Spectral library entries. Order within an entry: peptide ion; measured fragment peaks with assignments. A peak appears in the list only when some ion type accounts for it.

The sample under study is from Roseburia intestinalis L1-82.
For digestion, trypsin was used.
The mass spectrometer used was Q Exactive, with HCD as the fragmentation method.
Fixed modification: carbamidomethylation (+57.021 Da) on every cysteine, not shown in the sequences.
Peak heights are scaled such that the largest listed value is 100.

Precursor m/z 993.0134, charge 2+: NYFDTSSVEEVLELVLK
* (147.1127;7) [y1]
* (185.1646;3) [int VL-28]
* (201.1234;2) [int VE-28]
* (213.1595;4) [int VL]
* (217.0818;6) [int DT]
* (229.1182;3) [int VE]
* (235.1075;3) [int FD-28]
* (243.1339;6) [int LE]
* (250.1183;100) [a2]
* (260.1027;9) [b2-18]
* (260.1966;12) [y2]
* (261.0868;4) [b2-17]
* (263.1023;9) [int FD]
* (278.1132;36) [b2]
* (283.1430;5) [int YF-28]
* (311.1386;3) [int YF]
* (342.2021;6) [int EVL]
* (346.1402;3) [int FDT-18]
* (356.2173;4) [int LEL]
* (358.1603;6) [int VEE]
* (359.2647;10) [y3]
* (364.1501;5) [int FDT]
* (407.1716;4) [b3-18]
* (408.1543;5) [b3-17]
* (425.1815;24) [b3]
* (426.1641;3) [int YFD]
* (455.2866;4) [int VLEL]
* (471.2434;3) [int EEVL]
* (472.3489;12) [y4]
* (523.1836;2) [b4-17]
* (540.2086;4) [b4]
* (601.3917;10) [y5]
* (641.2559;3) [b5]
* (714.4749;11) [y6]
* (813.5420;6) [y7]
* (942.5859;6) [y8]
* (1071.6294;18) [y9]
* (1170.6971;8) [y10]
* (1257.7305;10) [y11]
* (1344.7631;13) [y12]
* (1445.8082;7) [y13]
* (1560.8381;12) [y14]
* (1707.9052;9) [y15]
Estimated confidence: 99%

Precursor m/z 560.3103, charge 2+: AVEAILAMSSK
* (84.0448;6) [E-18 immonium]
* (84.0812;14) [K-17 immonium]
* (86.0969;53) [L/I immonium]
* (102.0552;9) [E immonium]
* (104.0530;4) [M immonium]
* (129.1022;19) [y1-18]
* (130.0863;5) [y1-17]
* (143.1178;100) [a2]
* (147.1126;10) [y1]
* (157.1331;3) [int AI-28]
* (171.1125;52) [b2]
* (173.0919;5) [int EA-28]
* (183.0762;2) [int EA-18]
* (185.1282;5) [int AI]
* (199.1803;3) [int IL-28]
* (201.0867;10) [int EA]
* (201.1231;5) [int VE-28]
* (203.0847;2) [int AM]
* (216.1340;2) [y2-18]
* (227.1747;2) [int IL]
* (229.1178;3) [int VE]
* (234.1444;8) [y2]
* (296.1598;3) [int EAI-18]
* (298.2122;5) [int AIL]
* (300.1549;16) [b3]
* (303.1660;1) [y3-18]
* (314.1705;6) [int EAI]
* (316.1685;1) [int LAM]
* (321.1763;17) [y3]
* (343.1973;1) [a4]
* (369.2492;2) [int AILA]
* (371.1919;10) [b4]
* (427.2545;2) [int EAIL]
* (434.2061;1) [y4-18]
* (452.2170;13) [y4]
* (484.2771;2) [b5]
* (523.2539;21) [y5]
* (636.3376;21) [y6]
* (749.4212;12) [y7]
* (820.4584;13) [y8]
* (931.4899;4) [y9-18]
* (949.5008;19) [y9]
Estimated confidence: 99%

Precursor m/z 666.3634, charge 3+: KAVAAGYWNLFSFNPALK
* (141.1021;8) [b3-18^2+]
* (143.1177;9) [int AV-28]
* (147.1126;15) [y1]
* (159.0915;92) [W immonium]
* (169.0970;20) [int PA]
* (171.1126;10) [int AV]
* (183.1126;7) [b2-17]
* (200.1392;17) [b2]
* (207.1125;19) [int FS-28]
* (212.1027;10) [int NP]
* (228.1339;7) [int NL]
* (235.1075;15) [int FS]
* (242.1495;5) [int AVA]
* (242.1859;5) [y2-18]
* (260.1966;19) [y2]
* (262.1184;9) [int FN]
* (281.1968;7) [b3-18]
* (282.1810;20) [b3-17]
* (283.1396;11) [int NPA]
* (299.2073;11) [b3]
* (301.1292;22) [int WN]
* (331.2338;5) [y3]
* (349.1502;9) [int SFN]
* (363.1658;6) [int AAGY]
* (370.2443;12) [b4]
* (396.2240;5) [int NPAL]
* (414.2122;5) [int WNL]
* (428.2864;90) [y4]
* (430.2078;5) [int FNPA]
* (441.2818;17) [b5]
* (462.2318;6) [int NLFS]
* (481.2476;6) [b9^2+]
* (496.2182;5) [int FSFN]
* (498.3033;15) [b6]
* (542.3298;22) [y5]
* (633.3710;9) [a7]
* (661.3660;63) [b7]
* (689.3973;32) [y6]
* (776.4292;100) [y7]
* (847.4451;23) [b8]
* (905.4850;5) [y8-18]
* (923.4973;81) [y8]
* (944.4628;11) [b9-17]
* (961.4877;57) [b9]
* (1036.5811;12) [y9]
* (1074.5726;17) [b10]
* (1150.6241;6) [y10]
Estimated confidence: 99%

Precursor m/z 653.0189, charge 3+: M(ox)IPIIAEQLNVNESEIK
* (147.1128;14) [y1]
* (183.1492;47) [int IP-28]
* (185.1285;4) [int IA]
* (186.1238;9) [int NV-28]
* (197.1284;11) [b2-64]
* (199.1804;10) [int II-28]
* (201.0870;15) [int AE]
* (211.1441;42) [int IP]
* (214.1183;9) [int NV]
* (217.0819;7) [int ES]
* (227.1753;5) [int II]
* (228.1346;8) [int LN]
* (233.1318;100) [a2]
* (240.0974;11) [int EQ-18]
* (244.0925;10) [int NE]
* (258.1085;8) [int EQ]
* (260.1967;14) [y2]
* (261.1268;27) [b2]
* (311.1356;5) [int AEQ-18]
* (324.2281;26) [int IPI]
* (329.1452;7) [int AEQ]
* (371.2290;5) [y3-18]
* (395.2652;17) [int PIIA]
* (442.2301;5) [int IAEQ]
* (443.2681;5) [a4]
* (460.1678;7) [int NESE]
* (471.2643;17) [b4]
* (476.2713;16) [y4]
* (524.3082;10) [int PIIAE]
* (556.3533;5) [a5]
* (584.3477;19) [b5]
* (605.3134;8) [y5]
* (655.3845;15) [b6]
* (719.3569;37) [y6]
* (784.4269;6) [b7]
* (818.4248;19) [y7]
* (912.4828;8) [b8]
* (915.4382;7) [y8-17]
* (932.4673;37) [y8]
* (1045.5507;16) [y9]
* (1156.5912;4) [y10-17]
* (1173.6119;4) [y10]
Estimated confidence: 99%

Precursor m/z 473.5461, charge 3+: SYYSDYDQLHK
* (101.0712;5) [Q immonium]
* (110.0715;14) [H immonium]
* (129.1023;36) [y1-18]
* (130.0863;9) [y1-17]
* (136.0756;100) [Y immonium]
* (147.1127;13) [y1]
* (175.0713;2) [int SD-28]
* (203.0662;3) [int SD]
* (223.1075;87) [a2]
* (233.0921;2) [b2-18]
* (251.1024;12) [b2]
* (251.1499;2) [int LH]
* (266.1607;6) [y2-18]
* (284.1714;11) [y2]
* (348.1183;2) [int YSD-18]
* (366.1293;2) [int YSD]
* (397.2550;2) [y3]
* (402.2052;2) [y6^2+]
* (459.7192;1) [y7^2+]
* (494.2329;1) [y8-18^2+]
* (503.2349;5) [y8^2+]
* (508.2889;2) [y4-17]
* (525.3138;3) [y4]
* (584.7667;1) [y9^2+]
* (640.3406;5) [y5]
* (803.4039;6) [y6]
* (918.4302;5) [y7]
* (987.4484;1) [y8-18]
* (1005.4622;8) [y8]
Estimated confidence: 99%